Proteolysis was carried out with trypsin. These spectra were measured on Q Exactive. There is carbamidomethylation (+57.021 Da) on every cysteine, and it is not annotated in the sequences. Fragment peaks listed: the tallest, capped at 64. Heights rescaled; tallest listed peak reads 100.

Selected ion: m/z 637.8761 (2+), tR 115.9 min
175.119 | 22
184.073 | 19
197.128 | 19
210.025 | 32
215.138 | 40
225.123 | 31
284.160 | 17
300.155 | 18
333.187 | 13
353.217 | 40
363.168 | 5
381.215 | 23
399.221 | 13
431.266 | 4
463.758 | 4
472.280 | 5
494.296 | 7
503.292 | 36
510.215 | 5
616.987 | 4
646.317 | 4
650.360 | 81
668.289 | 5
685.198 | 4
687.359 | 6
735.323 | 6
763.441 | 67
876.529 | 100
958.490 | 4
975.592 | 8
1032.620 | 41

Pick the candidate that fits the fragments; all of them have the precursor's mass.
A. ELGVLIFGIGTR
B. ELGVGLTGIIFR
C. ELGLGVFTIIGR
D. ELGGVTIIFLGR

A, which is ELGVLIFGIGTR.

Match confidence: highly likely, 85%
Also possible: ELGVLLFGIGTR [less likely, 15%]
Fragment matches, taking the likeliest candidate: y1 175.12, y3 333.19, y5 503.29, y6 650.36, y7 763.44, y8 876.53, y9 975.59, y10 1032.62, b3 300.16, b4 399.22, b2-H2O 225.12, b4-H2O 381.22, b5-H2O 494.30, a2 215.14, int. LIFG 431.27